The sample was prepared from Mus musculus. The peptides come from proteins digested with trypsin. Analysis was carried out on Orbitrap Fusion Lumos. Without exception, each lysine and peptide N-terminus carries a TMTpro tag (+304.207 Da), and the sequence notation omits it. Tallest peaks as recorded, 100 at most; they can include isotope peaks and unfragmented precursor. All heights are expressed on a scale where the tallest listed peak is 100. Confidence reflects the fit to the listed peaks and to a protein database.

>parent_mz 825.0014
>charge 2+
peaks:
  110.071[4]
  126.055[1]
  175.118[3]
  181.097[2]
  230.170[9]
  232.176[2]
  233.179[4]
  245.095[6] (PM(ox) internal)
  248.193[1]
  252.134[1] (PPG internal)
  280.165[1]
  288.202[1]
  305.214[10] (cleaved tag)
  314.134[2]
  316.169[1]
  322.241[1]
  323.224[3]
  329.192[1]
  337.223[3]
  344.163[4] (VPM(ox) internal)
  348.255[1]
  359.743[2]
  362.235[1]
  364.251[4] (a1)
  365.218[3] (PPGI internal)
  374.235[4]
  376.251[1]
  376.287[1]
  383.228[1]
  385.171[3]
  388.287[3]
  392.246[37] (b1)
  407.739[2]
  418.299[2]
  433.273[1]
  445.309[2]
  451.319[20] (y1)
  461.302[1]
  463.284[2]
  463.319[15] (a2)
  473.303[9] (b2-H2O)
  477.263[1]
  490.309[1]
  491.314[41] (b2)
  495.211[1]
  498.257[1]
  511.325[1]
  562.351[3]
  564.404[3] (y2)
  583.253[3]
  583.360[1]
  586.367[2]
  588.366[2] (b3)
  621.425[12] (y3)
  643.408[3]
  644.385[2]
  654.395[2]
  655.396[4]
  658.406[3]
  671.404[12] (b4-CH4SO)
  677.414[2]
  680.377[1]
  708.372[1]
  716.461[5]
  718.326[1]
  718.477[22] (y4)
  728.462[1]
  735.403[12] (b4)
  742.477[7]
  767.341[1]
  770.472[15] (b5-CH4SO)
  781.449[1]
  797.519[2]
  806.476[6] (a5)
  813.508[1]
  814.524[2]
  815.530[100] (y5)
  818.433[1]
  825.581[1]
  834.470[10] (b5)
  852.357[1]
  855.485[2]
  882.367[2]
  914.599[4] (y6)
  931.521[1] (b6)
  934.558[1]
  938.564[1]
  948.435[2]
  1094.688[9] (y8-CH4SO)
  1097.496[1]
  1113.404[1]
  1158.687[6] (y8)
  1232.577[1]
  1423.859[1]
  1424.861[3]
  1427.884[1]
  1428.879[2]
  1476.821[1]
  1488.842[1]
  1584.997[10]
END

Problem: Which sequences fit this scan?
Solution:
  SVPM(ox)VPPGIK - confident

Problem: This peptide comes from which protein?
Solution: Lumican (Lum, P51885), residues 60 to 69.

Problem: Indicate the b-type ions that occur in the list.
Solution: b1, b2, b3, b4, b5 and b6.

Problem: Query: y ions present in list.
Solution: y1, y2, y3, y4, y5, y6 and y8.

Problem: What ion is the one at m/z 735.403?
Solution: The peak at m/z 735.403 comes from b4, that is, the first 4 residues (SVPM), charge 1+.